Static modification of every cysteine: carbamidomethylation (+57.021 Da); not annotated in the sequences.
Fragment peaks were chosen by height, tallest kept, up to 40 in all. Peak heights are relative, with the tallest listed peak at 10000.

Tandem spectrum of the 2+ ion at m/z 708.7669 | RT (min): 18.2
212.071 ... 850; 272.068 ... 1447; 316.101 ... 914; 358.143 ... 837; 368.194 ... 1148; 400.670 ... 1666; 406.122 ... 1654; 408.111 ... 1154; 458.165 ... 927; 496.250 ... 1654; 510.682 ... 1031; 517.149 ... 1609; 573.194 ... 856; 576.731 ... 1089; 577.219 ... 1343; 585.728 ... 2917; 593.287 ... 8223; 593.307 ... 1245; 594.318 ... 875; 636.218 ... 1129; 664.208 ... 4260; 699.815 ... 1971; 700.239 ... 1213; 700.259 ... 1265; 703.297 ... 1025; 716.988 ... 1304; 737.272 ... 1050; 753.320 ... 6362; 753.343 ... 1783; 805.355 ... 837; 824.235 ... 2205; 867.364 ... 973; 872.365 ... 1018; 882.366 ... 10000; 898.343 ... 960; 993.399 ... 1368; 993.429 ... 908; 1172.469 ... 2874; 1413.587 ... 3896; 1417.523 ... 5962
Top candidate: MDCQECPEGYK 99%
PTMs: only the fixed ones
Calculated monoisotopic mass: 1415.5156 Da
Mass error: +2.6 ppm
Matched intensity: 48%
Backbone bonds with an ion: 4 of 10
Observed mass: 1415.519 Da
Peaks accounted for:
212.071 ... 850 ?; 272.068 ... 1447 ?; 316.101 ... 914 ?; 358.143 ... 837 ?; 368.194 ... 1148 ?; 400.670 ... 1666 ?; 406.122 ... 1654 ?; 408.111 ... 1154 ?; 458.165 ... 927 ?; 496.250 ... 1654 ?; 510.682 ... 1031 ?; 517.149 ... 1609 b4-H2O; 573.194 ... 856 ?; 576.731 ... 1089 y9-H2O^2+; 577.219 ... 1343 y9-NH3^2+; 585.728 ... 2917 y9^2+; 593.287 ... 8223 y5; 593.307 ... 1245 ?; 594.318 ... 875 ?; 636.218 ... 1129 ?; 664.208 ... 4260 b5; 699.815 ... 1971 ?; 700.239 ... 1213 ?; 700.259 ... 1265 parent-NH3^2+; 703.297 ... 1025 ?; 716.988 ... 1304 ?; 737.272 ... 1050 ?; 753.320 ... 6362 y6; 753.343 ... 1783 ?; 805.355 ... 837 ?; 824.235 ... 2205 b6; 867.364 ... 973 ?; 872.365 ... 1018 ?; 882.366 ... 10000 y7; 898.343 ... 960 ?; 993.399 ... 1368 y8-NH3; 993.429 ... 908 ?; 1172.469 ... 2874 ?; 1413.587 ... 3896 ?; 1417.523 ... 5962 ?

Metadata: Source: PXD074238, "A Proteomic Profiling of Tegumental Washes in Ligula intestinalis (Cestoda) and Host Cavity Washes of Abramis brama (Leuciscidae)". The study characterises the host–parasite interface between Ligula intestinalis plerocercoids and their fish host, the common bream. Proteomes of tegumental washes from the parasite surface and of body cavity washes from infected and uninfected bream were compared, with each sample run in duplicate. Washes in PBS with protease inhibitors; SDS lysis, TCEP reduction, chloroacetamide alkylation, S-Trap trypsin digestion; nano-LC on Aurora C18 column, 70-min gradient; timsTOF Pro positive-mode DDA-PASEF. Digest: trypsin. Acquisition instrument: timsTOF Pro.